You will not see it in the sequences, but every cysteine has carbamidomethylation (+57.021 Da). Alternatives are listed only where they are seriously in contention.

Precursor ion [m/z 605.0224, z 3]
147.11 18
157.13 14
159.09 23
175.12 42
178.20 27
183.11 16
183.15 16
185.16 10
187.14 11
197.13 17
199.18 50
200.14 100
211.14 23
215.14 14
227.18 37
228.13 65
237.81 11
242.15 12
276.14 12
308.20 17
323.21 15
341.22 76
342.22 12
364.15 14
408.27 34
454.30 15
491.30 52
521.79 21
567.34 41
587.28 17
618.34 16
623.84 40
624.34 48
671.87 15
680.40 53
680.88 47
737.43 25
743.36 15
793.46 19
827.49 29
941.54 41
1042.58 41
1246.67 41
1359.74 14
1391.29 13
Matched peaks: 175.12 [y1 +R], 567.34 [y5], 827.49 [y7 +FI], 941.54 [y8 +N], 1042.58 [y9 +T], 521.79 [y9^2], 1246.67 [y11 +GF], 623.84 [y11^2], 1359.74 [y12 +L], 793.46 [y14^2 +LI], 228.13 [b2 +NL], 341.22 [b3 +L], 454.30 [b4 +I], 342.22 [y3-NH3], 671.87 [y12-NH3^2], 323.21 [b3-H2O], 200.14 [a2], 199.18 [int LL-CO], 227.18 [int LL], 624.34 [y11^2+i]
Shortlist: {"NLLILGFTNFIAHAIR": "very high"}
Precursor mass error: +2.4 ppm
Matched intensity: 59%
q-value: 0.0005
Taxon: Homo sapiens
Order not shown by the fragments: N1-L2, G6-F7, F10-I11, A12-I15

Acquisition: The sample comes from Homo sapiens. Recorded for this sample: strain: HEK-293T; material: cells; genotype: Flag empty vector; treatment: anti-Flag immunoprecipitation; time: 48 h after transfection; extract: Flag M2-agarose pull-down, SDS-PAGE. The protease used was trypsin. Data were collected with HCD fragmentation on Orbitrap Fusion Lumos.